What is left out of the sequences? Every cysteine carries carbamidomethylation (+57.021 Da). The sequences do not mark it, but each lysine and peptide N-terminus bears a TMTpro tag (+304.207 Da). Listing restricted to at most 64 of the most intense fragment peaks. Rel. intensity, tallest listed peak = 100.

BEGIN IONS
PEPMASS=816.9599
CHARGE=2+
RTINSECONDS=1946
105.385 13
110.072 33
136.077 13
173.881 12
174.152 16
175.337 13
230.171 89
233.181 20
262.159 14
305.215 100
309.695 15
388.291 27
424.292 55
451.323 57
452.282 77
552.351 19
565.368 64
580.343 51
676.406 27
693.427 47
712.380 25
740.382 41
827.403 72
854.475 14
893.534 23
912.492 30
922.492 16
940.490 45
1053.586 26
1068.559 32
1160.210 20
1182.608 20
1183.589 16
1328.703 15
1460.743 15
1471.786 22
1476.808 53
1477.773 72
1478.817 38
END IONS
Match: FQCSLQNK
Estimated confidence: 0.99
Mods: only the fixed ones
Theoretical neutral mass: 1631.8951 Da
Matched intensity: 59%
Protein match: Metabotropic glutamate receptor 3 (Grm3, Q9QYS2)
Residues: 359-366
Observed mass: 1631.905 Da
Residues whose order the peaks leave open: none
Peak annotations:
305.215	tag ion
452.282	b_1
827.403	b_4
565.368	y_2
451.323	y_1
424.292	a_1
580.343	b_2
693.427	y_3
940.490	b_5
740.382	b_3
1068.559	b_6
676.406	y_3-NH3
1053.586	y_6
712.380	a_3
893.534	y_5
1182.608	b_7
552.351	a_2
922.492	b_5-H2O

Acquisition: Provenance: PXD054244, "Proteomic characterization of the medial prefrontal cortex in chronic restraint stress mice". Organism: Mus musculus. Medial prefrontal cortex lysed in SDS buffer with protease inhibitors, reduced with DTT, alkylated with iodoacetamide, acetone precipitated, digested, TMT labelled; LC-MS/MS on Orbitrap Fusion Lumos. Sample details: material: medial prefrontal cortex. The enzyme used for digestion was trypsin. The instrument was Orbitrap Fusion Lumos.